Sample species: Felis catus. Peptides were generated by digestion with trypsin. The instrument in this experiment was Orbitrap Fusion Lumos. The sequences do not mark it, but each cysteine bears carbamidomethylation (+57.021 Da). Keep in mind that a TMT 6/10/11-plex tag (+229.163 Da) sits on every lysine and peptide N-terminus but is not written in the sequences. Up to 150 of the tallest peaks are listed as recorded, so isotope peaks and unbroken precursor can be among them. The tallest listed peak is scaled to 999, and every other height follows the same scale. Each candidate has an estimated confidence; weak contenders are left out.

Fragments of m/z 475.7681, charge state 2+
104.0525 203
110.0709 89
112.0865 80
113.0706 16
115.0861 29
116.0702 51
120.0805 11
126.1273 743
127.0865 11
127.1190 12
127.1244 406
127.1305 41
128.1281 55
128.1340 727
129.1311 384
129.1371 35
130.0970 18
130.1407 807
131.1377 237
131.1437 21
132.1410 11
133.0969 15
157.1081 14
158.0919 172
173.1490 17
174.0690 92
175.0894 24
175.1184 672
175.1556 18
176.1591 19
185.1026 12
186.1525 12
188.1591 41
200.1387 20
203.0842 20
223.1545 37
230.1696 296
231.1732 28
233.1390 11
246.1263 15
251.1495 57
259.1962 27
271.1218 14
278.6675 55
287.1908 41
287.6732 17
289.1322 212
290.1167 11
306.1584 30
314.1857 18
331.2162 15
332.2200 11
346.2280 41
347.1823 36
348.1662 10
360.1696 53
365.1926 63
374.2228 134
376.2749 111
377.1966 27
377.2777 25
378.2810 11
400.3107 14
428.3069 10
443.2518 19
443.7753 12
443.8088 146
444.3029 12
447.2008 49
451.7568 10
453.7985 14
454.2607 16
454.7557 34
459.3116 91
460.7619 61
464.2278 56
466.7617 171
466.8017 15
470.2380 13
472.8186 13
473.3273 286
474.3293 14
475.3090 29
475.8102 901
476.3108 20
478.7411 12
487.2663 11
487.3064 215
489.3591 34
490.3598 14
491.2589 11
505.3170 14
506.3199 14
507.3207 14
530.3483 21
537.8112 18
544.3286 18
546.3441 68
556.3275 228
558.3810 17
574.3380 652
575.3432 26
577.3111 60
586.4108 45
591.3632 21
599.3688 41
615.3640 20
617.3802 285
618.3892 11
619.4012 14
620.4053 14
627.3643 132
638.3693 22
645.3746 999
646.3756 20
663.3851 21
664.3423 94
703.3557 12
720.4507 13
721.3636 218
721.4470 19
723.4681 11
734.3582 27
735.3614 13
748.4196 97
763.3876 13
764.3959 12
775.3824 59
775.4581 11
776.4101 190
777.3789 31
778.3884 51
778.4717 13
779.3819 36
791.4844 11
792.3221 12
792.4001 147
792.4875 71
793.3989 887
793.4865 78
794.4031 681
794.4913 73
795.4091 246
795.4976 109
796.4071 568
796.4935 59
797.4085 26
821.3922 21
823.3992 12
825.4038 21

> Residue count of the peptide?
The peptide has 7 residues.

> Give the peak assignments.
| m/z | ion |
|---|---|
| 104.0525 | M immonium |
| 112.0865 | R-NH3 immonium |
| 126.1273 | tag reporter |
| 127.1190 | tag reporter |
| 127.1244 | tag reporter |
| 127.1305 | tag reporter |
| 128.1281 | tag reporter |
| 128.1340 | tag reporter |
| 129.1311 | tag reporter |
| 129.1371 | tag reporter |
| 130.1407 | tag reporter |
| 131.1377 | tag reporter |
| 131.1437 | tag reporter |
| 132.1410 | tag reporter iso1 |
| 157.1081 | y1-H2O |
| 158.0919 | y1-NH3 |
| 175.0894 | int. AM-CO |
| 175.1184 | y1 |
| 203.0842 | int. AM |
| 230.1696 | intact tag |
| 231.1732 | intact tag iso1 |
| 259.1962 | a1 |
| 287.1908 | b1 |
| 289.1322 | y2-NH3 |
| 290.1167 | int. SAM |
| 306.1584 | y2 |
| 346.2280 | a2 |
| 360.1696 | y3-NH3 |
| 374.2228 | b2 |
| 377.1966 | y3 |
| 447.2008 | y4-NH3 |
| 459.3116 | a3 |
| 464.2278 | y4 |
| 466.7617 | p-H2O 2+ |
| 487.3064 | b3 |
| 546.3441 | a4 |
| 556.3275 | b4-H2O |
| 574.3380 | b4 |
| 575.3432 | b4 iso1 |
| 577.3111 | y5 |
| 617.3802 | a5 |
| 618.3892 | a5 iso1 |
| 627.3643 | b5-H2O |
| 645.3746 | b5 |
| 646.3756 | b5 iso1 |
| 664.3423 | y6 |
| 748.4196 | a6 |
| 776.4101 | b6 |

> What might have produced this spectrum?
GSLSAMR [99%]

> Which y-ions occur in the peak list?
y1, y2, y3, y4, y5 and y6.

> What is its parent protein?
DSBA-like thioredoxin domain-containing protein (GSTK1, A0ABI7Y9V5), residues 95 to 101.

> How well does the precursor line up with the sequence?
Calculation gives m/z 475.7682, hence an error of -0.2 ppm.

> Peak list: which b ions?
b1, b2, b3, b4, b5 and b6.